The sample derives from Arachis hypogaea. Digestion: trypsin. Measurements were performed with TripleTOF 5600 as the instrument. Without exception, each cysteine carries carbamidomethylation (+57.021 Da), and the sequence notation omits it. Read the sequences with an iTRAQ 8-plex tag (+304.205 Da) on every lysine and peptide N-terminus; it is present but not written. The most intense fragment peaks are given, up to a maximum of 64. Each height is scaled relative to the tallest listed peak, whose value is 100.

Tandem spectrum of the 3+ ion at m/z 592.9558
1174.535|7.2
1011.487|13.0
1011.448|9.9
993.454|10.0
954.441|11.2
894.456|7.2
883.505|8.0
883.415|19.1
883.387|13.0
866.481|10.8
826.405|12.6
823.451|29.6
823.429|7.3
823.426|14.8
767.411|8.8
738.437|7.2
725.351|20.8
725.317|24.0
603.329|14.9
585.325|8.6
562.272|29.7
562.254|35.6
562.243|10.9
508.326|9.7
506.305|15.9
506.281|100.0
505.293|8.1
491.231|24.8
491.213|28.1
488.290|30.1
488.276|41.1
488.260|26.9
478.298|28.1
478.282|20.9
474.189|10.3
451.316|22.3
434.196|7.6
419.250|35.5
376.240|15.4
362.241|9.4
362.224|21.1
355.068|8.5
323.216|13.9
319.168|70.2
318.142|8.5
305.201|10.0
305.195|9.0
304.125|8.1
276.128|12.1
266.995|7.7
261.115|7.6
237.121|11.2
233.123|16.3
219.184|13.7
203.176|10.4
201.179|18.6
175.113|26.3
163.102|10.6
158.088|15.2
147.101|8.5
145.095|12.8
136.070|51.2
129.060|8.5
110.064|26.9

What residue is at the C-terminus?
Residue: arginine (R).

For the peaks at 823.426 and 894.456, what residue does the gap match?
Here the gap is 71.030, a match for alanine (A) with its residue mass of 71.037.

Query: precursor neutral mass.
1775.846 Da, where the mass equals 3 times (m/z − 1.00728).

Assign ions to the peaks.
319.168 [y3+], 434.196 [y4+], 491.213 [y5+], 562.254 [y6+], 725.317 [y7+], 883.387 [y9+], 954.441 [y10+], 1011.448 [y11+], 1174.535 [y12+], 419.250 [b2+], 506.281 [b3+], 603.329 [b4+], 823.426 [b6+], 894.456 [b7+], 158.088 [y1-NH3+], 474.189 [y5-NH3+], 993.454 [y11-H2O+], 488.276 [b3-H2O+], 585.325 [b4-H2O+], 478.298 [a3+], 318.142 [int. PYG]

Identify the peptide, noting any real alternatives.
#1 GGSPYGAGTYAGDGSR (confident, 99%)